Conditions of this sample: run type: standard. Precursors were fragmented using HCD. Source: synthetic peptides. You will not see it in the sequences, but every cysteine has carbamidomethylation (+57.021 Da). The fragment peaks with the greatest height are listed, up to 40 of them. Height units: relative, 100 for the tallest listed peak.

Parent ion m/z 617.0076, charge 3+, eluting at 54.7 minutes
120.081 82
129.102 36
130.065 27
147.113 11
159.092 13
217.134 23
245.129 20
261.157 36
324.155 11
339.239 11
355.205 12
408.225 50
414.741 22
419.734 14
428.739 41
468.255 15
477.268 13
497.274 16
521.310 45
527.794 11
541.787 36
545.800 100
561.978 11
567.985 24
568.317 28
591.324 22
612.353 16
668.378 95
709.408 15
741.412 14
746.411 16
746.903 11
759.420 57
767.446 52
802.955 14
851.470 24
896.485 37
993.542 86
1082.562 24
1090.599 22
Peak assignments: 147.11 y1; 261.16 y2; 408.23 y3; 521.31 y4; 668.38 y5; 767.45 y6; 896.49 y7; 993.54 y8; 497.27 y8++; 1090.60 y9; 545.80 y9++; 746.41 y12++; 802.96 y13++; 851.47 y14++; 567.99 y14+++; 245.13 b2; 759.42 b6; 428.74 b7++; 477.27 b8++; 1082.56 b9; 541.79 b9++; 591.32 b10++; 129.10 y1-H2O; 741.41 b6-H2O; 419.73 b7-H2O++; 468.26 b8-H2O++; 217.13 a2; 324.16 int. PPE; 339.24 int. PIK; 612.35 int. PIKWS; 709.41 int. PIKWSP; 120.08 immonium F; 159.09 immonium W; 568.32 y14+++ isotope
Ranked matches:
1) FPIKWSPPEVFLFNK - 99%
Formula: C94H133N19O20
Theoretical neutral mass: 1847.9974 Da
Bond coverage: 12 of 14
Neutral mass: 1848.001 Da
Order not shown by the fragments: K4-S6